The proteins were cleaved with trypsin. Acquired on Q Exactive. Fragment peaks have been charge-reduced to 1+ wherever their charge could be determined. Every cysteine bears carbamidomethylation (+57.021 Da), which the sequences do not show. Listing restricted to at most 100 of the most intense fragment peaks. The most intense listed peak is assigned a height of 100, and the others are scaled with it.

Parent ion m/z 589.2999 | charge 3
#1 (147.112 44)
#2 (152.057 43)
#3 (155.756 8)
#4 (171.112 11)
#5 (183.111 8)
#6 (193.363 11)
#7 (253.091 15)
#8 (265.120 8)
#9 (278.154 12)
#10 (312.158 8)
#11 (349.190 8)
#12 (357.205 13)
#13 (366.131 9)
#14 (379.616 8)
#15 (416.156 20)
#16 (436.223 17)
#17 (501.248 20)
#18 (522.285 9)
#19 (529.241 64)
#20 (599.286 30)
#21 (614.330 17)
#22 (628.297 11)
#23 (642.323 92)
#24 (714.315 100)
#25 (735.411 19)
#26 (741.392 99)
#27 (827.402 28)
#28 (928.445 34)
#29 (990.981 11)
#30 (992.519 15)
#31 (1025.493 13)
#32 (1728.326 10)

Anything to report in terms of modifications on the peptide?
Yes, as follows: deamidation on N3.

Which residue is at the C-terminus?
Lysine, K.

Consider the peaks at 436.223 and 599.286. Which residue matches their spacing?
Gap of 163.063 observed, consistent with residue mass 163.063 for tyrosine (Y).

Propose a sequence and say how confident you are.
1. IYN(+0.98)HLVPTIDYSAMK (fairly high)

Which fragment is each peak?
  147.112 y1
  253.091 int N(+0.98)H
  265.120 b4++
  278.154 y2
  349.190 y3
  366.131 int DYS
  416.156 int YN(+0.98)H
  436.223 y4
  501.248 a4
  529.241 b4
  599.286 y5
  614.330 a5
  642.323 b5
  714.315 y6
  741.392 b6
  827.402 y7
  928.445 y8
  1025.493 y9

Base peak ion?
For m/z 714.315, the assignment is y6: the last 6 residues (DYSAMK), charge 1+.

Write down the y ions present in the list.
y1, y2, y3, y4, y5, y6, y7, y8 and y9.